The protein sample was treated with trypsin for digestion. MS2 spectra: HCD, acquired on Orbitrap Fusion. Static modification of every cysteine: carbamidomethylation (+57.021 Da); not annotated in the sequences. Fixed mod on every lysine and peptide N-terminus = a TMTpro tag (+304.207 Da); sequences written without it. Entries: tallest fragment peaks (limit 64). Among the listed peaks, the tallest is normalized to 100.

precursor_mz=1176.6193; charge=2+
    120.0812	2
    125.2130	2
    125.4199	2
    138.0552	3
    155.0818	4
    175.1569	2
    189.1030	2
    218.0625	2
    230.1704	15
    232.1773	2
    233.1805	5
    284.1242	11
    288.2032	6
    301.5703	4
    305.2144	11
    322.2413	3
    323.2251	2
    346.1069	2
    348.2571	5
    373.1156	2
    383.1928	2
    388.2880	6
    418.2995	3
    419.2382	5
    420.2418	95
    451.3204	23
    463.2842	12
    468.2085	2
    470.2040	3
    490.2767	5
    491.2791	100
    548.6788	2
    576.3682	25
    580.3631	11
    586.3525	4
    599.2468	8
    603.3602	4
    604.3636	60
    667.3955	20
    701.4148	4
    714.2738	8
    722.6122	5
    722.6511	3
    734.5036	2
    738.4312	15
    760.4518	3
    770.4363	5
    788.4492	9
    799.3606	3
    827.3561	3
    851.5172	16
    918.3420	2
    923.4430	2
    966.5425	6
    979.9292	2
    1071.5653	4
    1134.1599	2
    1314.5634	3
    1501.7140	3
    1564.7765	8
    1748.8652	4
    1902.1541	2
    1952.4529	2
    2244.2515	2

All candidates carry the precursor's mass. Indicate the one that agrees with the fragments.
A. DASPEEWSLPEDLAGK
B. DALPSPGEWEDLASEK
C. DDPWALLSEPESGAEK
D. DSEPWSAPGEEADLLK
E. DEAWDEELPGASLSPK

The answer is B.

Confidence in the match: almost certain
Identified fragments: b2 (491.2791); b1 (420.2418); b3 (604.3636); a3 (576.3682); y1 (451.3204); y3 (667.3955); y5 (851.5172); y4 (738.4312); a2 (463.2842); y2 (580.3631); int. PGE (284.1242); tag ion (305.2144); b5 (788.4492); int. PGEWE (599.2468); y11 (1564.7765); int. PGEWED (714.2738); y6 (966.5425); b5-H2O (770.4363); b3-H2O (586.3525); b8 (1071.5653); b4 (701.4148); y13 (1748.8652); int. PG (155.0818); int. PGEW (470.2040); a5 (760.4518); b11 (1501.7140); int. PSPGE (468.2085)